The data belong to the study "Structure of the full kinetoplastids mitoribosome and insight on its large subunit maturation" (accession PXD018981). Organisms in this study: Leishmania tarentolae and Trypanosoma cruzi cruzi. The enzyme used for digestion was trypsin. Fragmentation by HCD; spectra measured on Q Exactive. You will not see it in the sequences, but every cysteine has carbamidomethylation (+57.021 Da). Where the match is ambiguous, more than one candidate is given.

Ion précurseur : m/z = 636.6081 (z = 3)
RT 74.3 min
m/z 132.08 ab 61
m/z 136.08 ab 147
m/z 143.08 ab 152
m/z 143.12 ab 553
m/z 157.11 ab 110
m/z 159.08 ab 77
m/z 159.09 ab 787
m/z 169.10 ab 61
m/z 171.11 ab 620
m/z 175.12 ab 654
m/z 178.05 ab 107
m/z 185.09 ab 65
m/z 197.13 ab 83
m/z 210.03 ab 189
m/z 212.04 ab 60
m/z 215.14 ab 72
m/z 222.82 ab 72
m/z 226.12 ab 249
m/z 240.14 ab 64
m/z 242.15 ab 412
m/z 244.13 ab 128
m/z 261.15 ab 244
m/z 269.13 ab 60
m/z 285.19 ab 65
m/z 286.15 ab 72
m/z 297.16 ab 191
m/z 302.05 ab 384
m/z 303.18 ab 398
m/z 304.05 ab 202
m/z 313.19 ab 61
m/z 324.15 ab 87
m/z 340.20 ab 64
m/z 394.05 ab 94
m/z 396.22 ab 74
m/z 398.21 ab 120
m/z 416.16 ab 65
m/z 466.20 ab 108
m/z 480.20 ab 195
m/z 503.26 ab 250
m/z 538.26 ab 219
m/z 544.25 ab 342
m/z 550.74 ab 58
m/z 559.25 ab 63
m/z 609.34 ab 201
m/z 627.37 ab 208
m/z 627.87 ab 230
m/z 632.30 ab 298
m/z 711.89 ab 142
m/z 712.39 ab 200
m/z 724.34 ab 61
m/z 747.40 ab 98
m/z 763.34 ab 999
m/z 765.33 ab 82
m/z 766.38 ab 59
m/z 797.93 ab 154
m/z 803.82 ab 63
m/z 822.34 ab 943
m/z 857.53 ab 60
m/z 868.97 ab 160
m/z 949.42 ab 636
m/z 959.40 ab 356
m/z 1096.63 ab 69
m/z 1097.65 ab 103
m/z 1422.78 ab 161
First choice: RQGSDYDHWMEAEQR (confidence 0.99)
Monoisotopic mass: 1906.8017 Da
Precursor error: +0.4 ppm
Matched intensity: 48%
Cleavages seen: 8 of 14
Taxon: Leishmania tarentolae
Observed mass: 1906.802 Da
Ions assigned:
175.12	y1
303.18	y2
503.26	y4
632.30	y5
763.34	y6
949.42	y7
544.25	b5
822.34	b7
959.40	b8
480.20	b8²⁺
157.11	y1-H2O
286.15	y2-NH3
466.20	y7-H2O²⁺
803.82	y13-NH3²⁺
324.15	int(HW)
136.08	Imm-Y
159.09	Imm-W